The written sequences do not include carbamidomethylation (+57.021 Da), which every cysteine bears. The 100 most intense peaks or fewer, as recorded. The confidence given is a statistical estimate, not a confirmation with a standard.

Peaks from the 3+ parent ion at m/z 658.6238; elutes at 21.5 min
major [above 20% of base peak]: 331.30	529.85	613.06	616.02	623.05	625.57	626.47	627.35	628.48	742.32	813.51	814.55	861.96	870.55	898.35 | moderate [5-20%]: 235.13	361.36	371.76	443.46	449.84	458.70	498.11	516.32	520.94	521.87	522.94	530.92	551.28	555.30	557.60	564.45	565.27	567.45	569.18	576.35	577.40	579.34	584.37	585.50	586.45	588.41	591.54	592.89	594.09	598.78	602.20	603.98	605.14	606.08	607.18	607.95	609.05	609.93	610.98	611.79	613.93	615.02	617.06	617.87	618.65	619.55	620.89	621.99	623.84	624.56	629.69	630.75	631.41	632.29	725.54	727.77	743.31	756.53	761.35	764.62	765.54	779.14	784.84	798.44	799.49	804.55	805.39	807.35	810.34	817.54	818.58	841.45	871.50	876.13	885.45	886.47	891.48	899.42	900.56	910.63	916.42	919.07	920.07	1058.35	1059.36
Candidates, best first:
#1 HPNPGQEGVCGVDEHGER [0.99]
Molecular formula: C79H120N28O30S
Monoisotopic mass: 1972.8446 Da
Backbone bonds with an ion: 12 of 17
From protein: 17S U2 SnRNP complex component HTATSF1 (barc, Q7K204)
Protein positions: 160-177
Protein's organism: Drosophila melanogaster
Order not fixed by the main ion series: P4-Q6, E7-G8, G16-R18
Fragment matches:
y3 +GER: 361.36
y4 +H: 498.11
y5 +E: 627.35
y6 +D: 742.32
y7 +V: 841.45
y8 +G: 898.35
y9 +C: 1058.35
y10^2 +V: 579.34
y15^2: 813.51
y16^2 +N: 870.55
y17^2 +P: 919.07
y17^3: 613.06
b2 +HP: 235.13
b6: 631.41
b8 +EG: 817.54
b9 +V: 916.42
b9^2: 458.70
b11^2 +CG: 567.45
b15^2: 807.35
y9^2 or b10-H2O^2: 529.85
y11^2 or b12-H2O^2: 607.95
y6 iso1: 743.31
y8 iso1: 899.42
y9 iso1: 1059.36

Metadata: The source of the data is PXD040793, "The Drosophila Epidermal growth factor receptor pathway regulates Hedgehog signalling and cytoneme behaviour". The sample was prepared from Drosophila melanogaster. Conditions of this sample: material: whole larvae; genotype: act-Gal4, Gal80ts > UAS-Ihog-RFP; treatment: RFP-Trap pull-down of Ihog-RFP; time: 18 h transgene expression; extract: RFP-Trap immunoprecipitate. Proteins were cut into peptides with trypsin. MS instrument: LTQ Orbitrap Velos | fragmentation: CID. Low-resolution MS/MS; allow 0.5 m/z on fragment masses.